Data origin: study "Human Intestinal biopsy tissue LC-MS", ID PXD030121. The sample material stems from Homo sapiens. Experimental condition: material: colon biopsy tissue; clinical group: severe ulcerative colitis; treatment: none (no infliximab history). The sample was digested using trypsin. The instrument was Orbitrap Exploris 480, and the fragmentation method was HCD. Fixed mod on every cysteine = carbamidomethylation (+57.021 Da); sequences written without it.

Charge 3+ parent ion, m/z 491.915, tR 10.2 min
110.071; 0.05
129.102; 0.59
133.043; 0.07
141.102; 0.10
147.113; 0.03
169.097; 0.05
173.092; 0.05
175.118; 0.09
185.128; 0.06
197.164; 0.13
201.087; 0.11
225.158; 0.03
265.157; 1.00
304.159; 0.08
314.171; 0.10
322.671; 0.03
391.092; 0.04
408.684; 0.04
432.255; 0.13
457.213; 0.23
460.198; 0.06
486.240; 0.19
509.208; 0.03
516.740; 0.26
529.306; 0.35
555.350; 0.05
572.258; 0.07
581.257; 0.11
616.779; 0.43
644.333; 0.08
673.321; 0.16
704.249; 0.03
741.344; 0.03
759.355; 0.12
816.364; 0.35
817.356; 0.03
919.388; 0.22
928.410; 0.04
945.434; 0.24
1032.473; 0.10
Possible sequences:
1. KIAELCDDPKER - 99%
Modified residues: only the fixed ones
Calculated monoisotopic mass: 1472.7293 Da
Intensity explained: 72%
Cleavages seen: 11 of 11
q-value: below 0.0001
Species: Homo sapiens
Residues the ladder does not order: none
Identified fragments:
m/z 133.04: immonium C(cam)
m/z 173.09: internal AE-CO
m/z 175.12: y1
m/z 185.13: internal IA
m/z 201.09: internal AE
m/z 225.16: b2-NH3
m/z 265.16: y4++
m/z 304.16: y2
m/z 314.17: internal IAE
m/z 322.67: y5++
m/z 391.09: internal CDD
m/z 432.26: y3
m/z 460.20: y7++
m/z 486.24: precursor-NH3+++
m/z 516.74: y8++
m/z 529.31: y4
m/z 555.35: b5
m/z 572.26: y9-H2O++
m/z 581.26: y9++
m/z 616.78: y10++
m/z 644.33: y5
m/z 673.32: y11++
m/z 741.34: y6-H2O
m/z 759.36: y6
m/z 919.39: y7
m/z 928.41: b8-NH3
m/z 945.43: b8
m/z 1032.47: y8